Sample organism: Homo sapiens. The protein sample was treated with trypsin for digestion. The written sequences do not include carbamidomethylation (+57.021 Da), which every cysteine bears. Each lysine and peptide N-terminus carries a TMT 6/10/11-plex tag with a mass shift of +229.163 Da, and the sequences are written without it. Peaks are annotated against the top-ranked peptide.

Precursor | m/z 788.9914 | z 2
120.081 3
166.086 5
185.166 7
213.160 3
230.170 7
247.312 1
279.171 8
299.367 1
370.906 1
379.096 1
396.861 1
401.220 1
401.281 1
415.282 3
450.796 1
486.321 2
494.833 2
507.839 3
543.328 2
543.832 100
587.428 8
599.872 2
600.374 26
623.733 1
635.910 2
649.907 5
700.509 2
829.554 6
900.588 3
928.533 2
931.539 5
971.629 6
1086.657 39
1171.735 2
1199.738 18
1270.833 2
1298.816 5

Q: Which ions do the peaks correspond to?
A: 120.081 immonium F, 166.086 y1, 185.166 int(LV-28), 213.160 int(LV), 230.170 cleaved tag, 279.171 y2, 486.321 b5(2+), 543.832 b6(2+), 587.428 b1, 600.374 b7(2+), 649.907 b8(2+), 700.509 b2, 829.554 b3, 900.588 b4, 971.629 b5, 1086.657 b6, 1199.738 b7, 1298.816 b8

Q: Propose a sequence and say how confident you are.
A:
1. KLEAADLVIF [99%]

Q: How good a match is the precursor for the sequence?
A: The deviation from the calculated m/z of 788.9894 is +2.6 ppm.

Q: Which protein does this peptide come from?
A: NAD(P)H dehydrogenase [quinone] 1 (NQO1, P15559), residues 91 to 100.